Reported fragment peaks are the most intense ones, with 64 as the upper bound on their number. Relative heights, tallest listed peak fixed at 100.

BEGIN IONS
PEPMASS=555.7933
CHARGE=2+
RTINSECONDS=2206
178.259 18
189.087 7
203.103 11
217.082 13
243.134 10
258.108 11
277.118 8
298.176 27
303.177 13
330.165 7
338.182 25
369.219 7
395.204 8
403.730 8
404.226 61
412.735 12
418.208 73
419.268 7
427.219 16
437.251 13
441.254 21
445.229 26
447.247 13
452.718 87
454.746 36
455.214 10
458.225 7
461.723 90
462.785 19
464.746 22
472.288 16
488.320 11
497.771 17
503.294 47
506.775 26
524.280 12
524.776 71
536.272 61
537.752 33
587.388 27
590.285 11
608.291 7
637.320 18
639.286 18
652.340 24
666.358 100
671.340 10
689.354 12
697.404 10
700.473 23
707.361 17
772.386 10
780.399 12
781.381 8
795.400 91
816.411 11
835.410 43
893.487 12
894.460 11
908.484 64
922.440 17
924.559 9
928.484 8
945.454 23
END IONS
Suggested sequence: TTIEYVTQR
Certainty: 0.99
Not ruled out: n/a
Mods: none
Bond coverage: 6 of 8
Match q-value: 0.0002
Source protein: Glutamate receptor ionotropic, kainate 3 (GRIK3, Q13003)
Taxon: Homo sapiens
Neutral mass: 1109.572 Da
Order not shown by the fragments: Q8-R9
Peak identities:
203.103 → b2
298.176 → b3-H2O
303.177 → y2
404.226 → y3
427.219 → b4-H2O
445.229 → b4
454.746 → y7²⁺
503.294 → y4
590.285 → b5-H2O
608.291 → b5
666.358 → y5
689.354 → b6-H2O
707.361 → b6
795.400 → y6
908.484 → y7
Likely co-fragmented peptide: SELQSQVRY (2+), giving b2 217.082, b3 330.165, y2 338.182, y3 437.251, b4 458.225, y5 652.340, b7 772.386, y6 780.399, y7 893.487, b8 928.484

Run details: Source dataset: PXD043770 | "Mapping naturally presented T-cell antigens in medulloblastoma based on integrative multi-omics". The sample was prepared from Homo sapiens. Experimental condition: material: brain tumor tissue; clinical group: medulloblastoma; extract: HLA class I immunoprecipitation (W6/32). No digest: the peptides were measured without adding a protease. Note that the data were acquired on Orbitrap Fusion Lumos with CID fragmentation.